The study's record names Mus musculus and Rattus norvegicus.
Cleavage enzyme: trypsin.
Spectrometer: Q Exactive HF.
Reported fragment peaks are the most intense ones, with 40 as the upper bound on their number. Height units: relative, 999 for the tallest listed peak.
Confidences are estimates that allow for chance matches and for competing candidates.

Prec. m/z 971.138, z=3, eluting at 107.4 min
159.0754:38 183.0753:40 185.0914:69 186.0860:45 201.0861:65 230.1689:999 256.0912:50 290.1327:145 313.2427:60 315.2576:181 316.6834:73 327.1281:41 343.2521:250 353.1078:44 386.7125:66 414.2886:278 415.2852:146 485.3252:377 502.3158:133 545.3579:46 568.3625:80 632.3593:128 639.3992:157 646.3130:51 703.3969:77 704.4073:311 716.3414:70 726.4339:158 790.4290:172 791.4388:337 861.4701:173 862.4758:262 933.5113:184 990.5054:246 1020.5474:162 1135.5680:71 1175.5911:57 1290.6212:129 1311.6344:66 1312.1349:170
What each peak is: y3 +PSS (290.1327); y5 +GK(tmt) (704.4073); y6 +S (791.4388); y7 +A (862.4758); y8 +A (933.5113); y9 +S (1020.5474); y10 +D (1135.5680); b1 +(tmt)-I (343.2521); b2 +A (414.2886); b3 +A (485.3252); b4 +M(ox) (632.3593); b5 +A (703.3969); b6 +S (790.4290); b7 +A (861.4701); b8 +E (990.5054); b10 +GQ (1175.5911); b11 +D (1290.6212); b23^2+ (1311.6344); b4-CH4SO (568.3625); b5-CH4SO (639.3992); b6-CH4SO (726.4339); a1 (315.2576); int. AS (159.0754); int. AE-H2O (183.0753); int. PS (185.0914); int. GQ (186.0860); int. AE (201.0861); int. GK(tmt) (415.2852); int. SGK(tmt) (502.3158); whole tag (230.1689); b23^2+ iso1 (1312.1349)
Assignment: (tmt)-IAAM(ox)ASAEGQDSAEAQDSAASGK(tmt)PSS, probability 99%
Theoretical neutral mass: 2910.3919 Da
Share of listed intensity explained: 92%
Backbone bonds with an ion: 17 of 25
Taxon: Rattus norvegicus
Observed mass: 2910.392 Da
Residues the ladder does not order: G9-Q10, S12-Q16, G22-K23, P24-S26